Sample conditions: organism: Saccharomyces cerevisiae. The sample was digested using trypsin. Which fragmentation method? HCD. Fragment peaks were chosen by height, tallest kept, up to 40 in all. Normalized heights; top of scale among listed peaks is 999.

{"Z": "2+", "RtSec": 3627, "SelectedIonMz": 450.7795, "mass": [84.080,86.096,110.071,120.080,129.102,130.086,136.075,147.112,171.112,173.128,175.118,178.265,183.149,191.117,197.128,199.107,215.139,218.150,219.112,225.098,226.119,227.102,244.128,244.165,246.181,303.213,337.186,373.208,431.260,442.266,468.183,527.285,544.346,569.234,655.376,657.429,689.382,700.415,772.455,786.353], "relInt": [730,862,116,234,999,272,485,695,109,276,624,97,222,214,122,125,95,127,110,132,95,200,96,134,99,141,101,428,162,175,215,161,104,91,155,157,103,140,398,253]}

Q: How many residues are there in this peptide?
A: It has 8 residues.

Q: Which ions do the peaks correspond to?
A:
147.112 → y1
246.181 → y2
431.260 → y4
544.346 → y5
657.429 → y6
772.455 → y7
244.128 → b2
655.376 → b6
129.102 → y1-H2O
130.086 → y1-NH3
226.119 → b2-H2O
227.102 → b2-NH3
442.266 → precursor-NH3 2+
84.080 → immonium K-NH3
86.096 → immonium L/I

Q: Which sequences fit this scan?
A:
- KDILNAVK 99%

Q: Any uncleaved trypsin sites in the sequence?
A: It contains 1, located after K1.

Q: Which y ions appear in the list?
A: y1, y2, y4, y5, y6 and y7.

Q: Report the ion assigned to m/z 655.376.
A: m/z 655.376 is b6: the first 6 residues (KDILNA), charge 1+.

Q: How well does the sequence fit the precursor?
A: The theoretical m/z is 450.7793, which gives an error of +0.5 ppm.